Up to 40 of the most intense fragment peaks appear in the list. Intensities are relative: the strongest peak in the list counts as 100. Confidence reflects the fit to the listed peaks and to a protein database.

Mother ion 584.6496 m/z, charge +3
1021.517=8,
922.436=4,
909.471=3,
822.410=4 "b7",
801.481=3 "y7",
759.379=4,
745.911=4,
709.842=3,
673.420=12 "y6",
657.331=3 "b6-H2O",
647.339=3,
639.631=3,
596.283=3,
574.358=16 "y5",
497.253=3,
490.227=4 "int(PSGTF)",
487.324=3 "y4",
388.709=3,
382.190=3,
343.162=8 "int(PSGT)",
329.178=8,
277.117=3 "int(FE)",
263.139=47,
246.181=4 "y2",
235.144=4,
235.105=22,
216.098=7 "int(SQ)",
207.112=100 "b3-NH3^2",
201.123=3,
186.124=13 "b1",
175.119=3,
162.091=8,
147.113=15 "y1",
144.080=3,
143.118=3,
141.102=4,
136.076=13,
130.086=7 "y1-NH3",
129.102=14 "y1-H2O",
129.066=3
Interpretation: [Carbamidomethyl]-KFPSGTFEQVSQLVK
Estimated probability: 0.65
Runners-up: K[Carbamidomethyl]FPSGTFEQVSQLVK (prob. 0.20)
Protein: Vitamin D-binding protein (GC, P02774)
Position in protein: 51-65
Neutral mass: 1750.927 Da

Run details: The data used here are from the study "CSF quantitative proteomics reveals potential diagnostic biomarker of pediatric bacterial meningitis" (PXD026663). Species sampled: Homo sapiens. Label-free proteomics of cerebrospinal fluid from children with bacterial meningitis, viral meningitis and non-infected hospital controls. The aim is to find proteins that distinguish bacterial meningitis from the other groups as diagnostic biomarkers. Sample details: material: cerebrospinal fluid. Enzymatic digestion was performed using trypsin. For these measurements the instrument was Q Exactive. Processing: isotope clusters collapsed and converted to charge 1; other peaks left as measured.